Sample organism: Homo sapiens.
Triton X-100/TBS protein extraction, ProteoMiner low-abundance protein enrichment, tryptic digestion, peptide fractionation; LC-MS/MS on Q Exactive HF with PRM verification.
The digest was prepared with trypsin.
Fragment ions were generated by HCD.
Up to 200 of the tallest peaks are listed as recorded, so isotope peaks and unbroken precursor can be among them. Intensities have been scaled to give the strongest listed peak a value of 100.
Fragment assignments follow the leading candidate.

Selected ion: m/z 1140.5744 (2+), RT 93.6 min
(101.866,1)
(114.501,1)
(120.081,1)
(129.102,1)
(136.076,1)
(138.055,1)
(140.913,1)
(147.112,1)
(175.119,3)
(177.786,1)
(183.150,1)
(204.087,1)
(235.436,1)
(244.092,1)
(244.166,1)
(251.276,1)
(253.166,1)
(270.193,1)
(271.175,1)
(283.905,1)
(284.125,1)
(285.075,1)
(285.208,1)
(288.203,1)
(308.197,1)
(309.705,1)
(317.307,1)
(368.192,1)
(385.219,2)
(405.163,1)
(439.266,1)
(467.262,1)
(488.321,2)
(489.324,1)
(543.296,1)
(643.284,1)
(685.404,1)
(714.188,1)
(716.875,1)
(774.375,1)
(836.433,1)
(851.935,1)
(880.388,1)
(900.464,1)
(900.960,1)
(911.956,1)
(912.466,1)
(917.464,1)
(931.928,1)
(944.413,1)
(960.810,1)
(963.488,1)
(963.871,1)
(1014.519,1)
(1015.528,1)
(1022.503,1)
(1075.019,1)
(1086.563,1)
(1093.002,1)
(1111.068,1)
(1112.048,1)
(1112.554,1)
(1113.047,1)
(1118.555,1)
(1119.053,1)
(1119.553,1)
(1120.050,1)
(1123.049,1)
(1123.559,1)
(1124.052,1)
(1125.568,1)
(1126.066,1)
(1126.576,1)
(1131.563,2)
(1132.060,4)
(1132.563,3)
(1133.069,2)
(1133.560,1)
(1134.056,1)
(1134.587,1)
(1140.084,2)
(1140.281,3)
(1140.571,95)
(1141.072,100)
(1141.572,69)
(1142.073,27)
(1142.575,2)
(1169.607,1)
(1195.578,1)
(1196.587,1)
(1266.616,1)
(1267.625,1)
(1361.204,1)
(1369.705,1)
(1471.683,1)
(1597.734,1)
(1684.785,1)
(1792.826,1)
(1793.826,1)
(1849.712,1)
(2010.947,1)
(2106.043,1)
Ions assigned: 175.12 y1 +R | 288.20 y2 +L | 488.32 y4 +SL | 963.49 y8 | 1195.58 y10 +TM | 1266.62 y11 +A | 2010.95 y18 | 270.19 b2 +LR | 385.22 b3 +D | 1014.52 b9 | 1792.83 b16 | 2106.04 b19 +SLL | 271.18 y2-NH3 | 1075.02 y19-H2O++ | 253.17 b2-NH3 | 368.19 b3-NH3 | 467.26 b4-NH3 | 931.93 b17-NH3++ | 1131.56 precursor-H2O++ | 1132.06 precursor-NH3++ | 1140.57 precursor++ | 244.09 int. NE | 489.32 y4 iso1 | 1015.53 b9 iso1 | 1132.56 precursor-NH3++ iso1 | 1133.07 precursor-NH3++ iso2 | 1133.56 precursor-NH3++ iso3 | 1141.07 precursor++ iso1 | 1141.57 precursor++ iso2 | 1142.07 precursor++ iso3 | 1196.59 y10 iso1 | 1267.63 y11 iso1 | 1793.83 b16 iso1
First choice: LRDVLSSNEATMQSMESLLR
Confidence: high, 90%
Could also be: nothing close
Chemical formula: C93H162N28O34S2; Mass error: +4.1 ppm; Protein match: Myomegalin (PDE4DIP, Q5VU43); Residues: 523-542; Species: Homo sapiens; Precursor neutral mass: 2279.134 Da